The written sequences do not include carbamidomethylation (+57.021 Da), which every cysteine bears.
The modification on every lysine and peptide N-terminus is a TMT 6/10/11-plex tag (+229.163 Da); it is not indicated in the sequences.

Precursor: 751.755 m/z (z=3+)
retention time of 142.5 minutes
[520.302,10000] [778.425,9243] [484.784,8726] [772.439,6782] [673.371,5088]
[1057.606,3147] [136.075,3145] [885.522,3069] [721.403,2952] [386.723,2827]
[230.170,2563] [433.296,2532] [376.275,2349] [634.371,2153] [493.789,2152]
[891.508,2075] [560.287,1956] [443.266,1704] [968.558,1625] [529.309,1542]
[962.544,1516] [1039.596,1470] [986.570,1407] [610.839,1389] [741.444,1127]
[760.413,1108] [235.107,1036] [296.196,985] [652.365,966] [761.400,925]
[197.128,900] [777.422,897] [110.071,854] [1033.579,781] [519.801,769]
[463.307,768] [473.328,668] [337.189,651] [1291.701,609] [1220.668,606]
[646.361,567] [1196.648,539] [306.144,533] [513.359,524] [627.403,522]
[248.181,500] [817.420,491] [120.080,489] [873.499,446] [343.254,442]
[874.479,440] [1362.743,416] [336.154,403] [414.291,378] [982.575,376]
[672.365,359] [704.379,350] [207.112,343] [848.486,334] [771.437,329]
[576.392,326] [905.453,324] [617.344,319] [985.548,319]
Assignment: SQDIVLTAYAALGSNSGK, near certain, 99%
Mods: only the fixed ones; Elemental formula: C93[13C]8H167N23[15N]2O32; Intensity explained: 59%; Bonds covered: 14 of 17; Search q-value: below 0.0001; Observed mass: 2252.243 Da; Order taken from the database: S1-D3, N15-S16
Fragment assignments:
136.075  Y immonium
207.112  internal-AY-CO
230.170  whole tag
235.107  internal-AY
306.144  internal-AYA
336.154  internal-TAY
376.275  y1
433.296  y2
560.287  b3
617.344  y4-NH3
634.371  y4
673.371  b4
704.379  y5-NH3
721.403  y5
760.413  y6-H2O
761.400  y6-NH3
772.439  b5
778.425  y6
873.499  y7-H2O
874.479  y7-NH3
885.522  b6
891.508  y7
962.544  y8
968.558  b7-H2O
986.570  b7
1033.579  y9
1039.596  b8-H2O
1057.606  b8
1196.648  y10
1220.668  b9
1291.701  b10
1362.743  b11

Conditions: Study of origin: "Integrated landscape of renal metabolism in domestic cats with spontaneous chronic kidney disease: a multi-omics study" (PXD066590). The sample material stems from Felis catus. Sample details: material: kidney cortex. Digestion of the proteins employed trypsin. The data come from Orbitrap Fusion Lumos.